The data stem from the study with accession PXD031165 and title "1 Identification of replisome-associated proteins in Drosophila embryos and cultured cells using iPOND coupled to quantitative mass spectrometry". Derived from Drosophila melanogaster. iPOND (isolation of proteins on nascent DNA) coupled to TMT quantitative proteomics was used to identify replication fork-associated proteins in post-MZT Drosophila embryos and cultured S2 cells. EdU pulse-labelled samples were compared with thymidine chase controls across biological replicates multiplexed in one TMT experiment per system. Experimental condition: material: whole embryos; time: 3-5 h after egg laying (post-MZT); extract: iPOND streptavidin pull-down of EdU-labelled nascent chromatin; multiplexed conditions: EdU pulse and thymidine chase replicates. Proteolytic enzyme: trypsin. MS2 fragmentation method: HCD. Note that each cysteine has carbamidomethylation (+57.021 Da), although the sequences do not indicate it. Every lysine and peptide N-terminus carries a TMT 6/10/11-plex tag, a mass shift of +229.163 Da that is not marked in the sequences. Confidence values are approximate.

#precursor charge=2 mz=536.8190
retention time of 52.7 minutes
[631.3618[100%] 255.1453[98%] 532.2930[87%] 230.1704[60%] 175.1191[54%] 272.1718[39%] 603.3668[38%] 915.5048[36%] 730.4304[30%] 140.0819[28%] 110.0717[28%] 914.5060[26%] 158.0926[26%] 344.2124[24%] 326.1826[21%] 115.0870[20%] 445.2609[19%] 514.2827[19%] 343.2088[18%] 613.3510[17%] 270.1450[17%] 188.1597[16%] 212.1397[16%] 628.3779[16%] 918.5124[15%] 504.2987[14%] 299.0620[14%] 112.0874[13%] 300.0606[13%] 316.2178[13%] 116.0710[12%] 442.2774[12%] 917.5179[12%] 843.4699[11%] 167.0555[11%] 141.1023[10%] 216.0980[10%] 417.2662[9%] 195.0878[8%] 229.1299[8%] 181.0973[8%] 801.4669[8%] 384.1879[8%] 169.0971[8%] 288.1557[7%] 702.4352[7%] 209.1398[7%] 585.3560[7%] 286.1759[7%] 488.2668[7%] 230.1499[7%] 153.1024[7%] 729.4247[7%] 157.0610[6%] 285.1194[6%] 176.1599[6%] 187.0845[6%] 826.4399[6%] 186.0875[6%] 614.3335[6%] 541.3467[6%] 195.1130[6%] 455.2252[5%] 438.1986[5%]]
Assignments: 175.1191 y(1) | 272.1718 y(2) | 343.2088 y(3) | 442.2774 y(4) | 541.3467 y(5) | 628.3779 y(6) | 729.4247 y(7) | 344.2124 b(1) | 445.2609 b(2) | 532.2930 b(3) | 631.3618 b(4) | 730.4304 b(5) | 801.4669 b(6) | 158.0926 y(1)-NH3 | 255.1453 y(2)-NH3 | 326.1826 y(3)-NH3 | 514.2827 b(3)-H2O | 613.3510 b(4)-H2O | 614.3335 b(4)-NH3 | 316.2178 a(1) | 417.2662 a(2) | 504.2987 a(3) | 603.3668 a(4) | 702.4352 a(5) | 141.1023 AP-CO internal | 169.0971 AP internal | 270.1450 TSV-H2O internal | 286.1759 SVV internal | 288.1557 TSV internal | 112.0874 Imm-R-NH3 | 230.1704 whole tag
First choice: NTSVVAPR (0.99)
PTMs: only the fixed ones | Precursor mass error: -0.5 ppm | Backbone bonds with an ion: 7 of 7 | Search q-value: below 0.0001 | Protein match: Su(Var)2-HP2, isoform A (Su(var)2-HP2, A1Z9S6) | Species: Drosophila melanogaster | Residues the ladder does not order: none